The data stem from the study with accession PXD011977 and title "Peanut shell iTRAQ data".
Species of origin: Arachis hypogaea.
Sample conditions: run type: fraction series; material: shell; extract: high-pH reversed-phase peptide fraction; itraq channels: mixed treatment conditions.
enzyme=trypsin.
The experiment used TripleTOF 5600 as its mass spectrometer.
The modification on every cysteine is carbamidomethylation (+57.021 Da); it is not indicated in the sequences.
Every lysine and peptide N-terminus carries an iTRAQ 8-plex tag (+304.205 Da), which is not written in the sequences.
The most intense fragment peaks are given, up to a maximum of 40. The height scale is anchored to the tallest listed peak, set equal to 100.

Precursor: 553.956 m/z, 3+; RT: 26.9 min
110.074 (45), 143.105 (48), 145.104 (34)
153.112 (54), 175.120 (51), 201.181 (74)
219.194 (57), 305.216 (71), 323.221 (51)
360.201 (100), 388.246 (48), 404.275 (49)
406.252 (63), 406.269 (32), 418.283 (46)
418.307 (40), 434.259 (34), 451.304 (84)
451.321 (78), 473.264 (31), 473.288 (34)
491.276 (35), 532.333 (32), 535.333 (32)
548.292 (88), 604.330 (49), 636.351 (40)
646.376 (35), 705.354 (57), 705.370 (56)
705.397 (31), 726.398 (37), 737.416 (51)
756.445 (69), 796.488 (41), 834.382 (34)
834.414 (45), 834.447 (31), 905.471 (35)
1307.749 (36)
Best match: TFTTAETMLNAR [0.99]
PTMs: only the fixed ones
Intensity explained: 31%
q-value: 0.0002
Precursor neutral mass: 1658.846 Da
Residues whose order the peaks leave open: F2-T4, N10-A11
Peak annotations:
110.074 (45) [?], 143.105 (48) [?], 145.104 (34) [?]
153.112 (54) [?], 175.120 (51) [y1+], 201.181 (74) [?]
219.194 (57) [?], 305.216 (71) [cleaved tag], 323.221 (51) [?]
360.201 (100) [y3+], 388.246 (48) [?], 404.275 (49) [?]
406.252 (63) [?], 406.269 (32) [b1+], 418.283 (46) [?]
418.307 (40) [?], 434.259 (34) [?], 451.304 (84) [?]
451.321 (78) [?], 473.264 (31) [?], 473.288 (34) [y4+]
491.276 (35) [?], 532.333 (32) [?], 535.333 (32) [?]
548.292 (88) [prec-NH3+++], 604.330 (49) [y5+], 636.351 (40) [?]
646.376 (35) [?], 705.354 (57) [?], 705.370 (56) [y6+]
705.397 (31) [?], 726.398 (37) [?], 737.416 (51) [b4-H2O+]
756.445 (69) [?], 796.488 (41) [?], 834.382 (34) [?]
834.414 (45) [y7+], 834.447 (31) [?], 905.471 (35) [y8+]
1307.749 (36) [?]